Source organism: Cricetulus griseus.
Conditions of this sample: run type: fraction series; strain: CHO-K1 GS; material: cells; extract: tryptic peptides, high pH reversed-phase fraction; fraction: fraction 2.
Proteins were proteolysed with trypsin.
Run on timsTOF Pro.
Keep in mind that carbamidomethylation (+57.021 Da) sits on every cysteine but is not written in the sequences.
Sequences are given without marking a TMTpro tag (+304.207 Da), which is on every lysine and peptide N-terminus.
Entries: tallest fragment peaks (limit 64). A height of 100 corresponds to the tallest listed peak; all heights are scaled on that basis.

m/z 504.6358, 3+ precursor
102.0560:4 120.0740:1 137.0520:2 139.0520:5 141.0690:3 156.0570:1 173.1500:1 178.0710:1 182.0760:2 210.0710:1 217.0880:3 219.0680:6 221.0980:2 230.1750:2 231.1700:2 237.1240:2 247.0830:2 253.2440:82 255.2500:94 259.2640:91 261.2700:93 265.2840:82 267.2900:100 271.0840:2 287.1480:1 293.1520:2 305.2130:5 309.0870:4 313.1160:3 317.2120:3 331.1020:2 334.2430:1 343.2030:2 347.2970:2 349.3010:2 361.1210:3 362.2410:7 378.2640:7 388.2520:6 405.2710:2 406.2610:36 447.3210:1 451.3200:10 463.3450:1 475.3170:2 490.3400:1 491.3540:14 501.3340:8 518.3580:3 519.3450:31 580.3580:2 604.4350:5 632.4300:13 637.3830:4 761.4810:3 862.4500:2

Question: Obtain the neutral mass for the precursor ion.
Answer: Neutral mass: 1510.886 Da; formula: (m/z − 1.00728) × 3.

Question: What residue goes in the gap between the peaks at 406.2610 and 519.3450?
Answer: A difference of 113.0840 is observed; it matches leucine or isoleucine (L/I), residue mass 113.0841.

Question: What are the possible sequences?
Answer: TLIENGEK 0.95

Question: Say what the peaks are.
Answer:
ion	m/z
y1 +K	451.3200
y2 +E	580.3580
y3 +G	637.3830
b1 +T	406.2610
b2 +L	519.3450
b3 +I	632.4300
y5-H2O	862.4500
b2-H2O	501.3340
a1	378.2640
a2	491.3540
a3	604.4350
imm(E)	102.0560
cleaved tag	305.2130

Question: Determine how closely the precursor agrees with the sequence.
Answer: The theoretical m/z is 504.6357, which gives an error of +0.2 ppm.

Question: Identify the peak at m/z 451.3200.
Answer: Assignment for m/z 451.3200: y1, i.e. the last residue (K), charge 1+.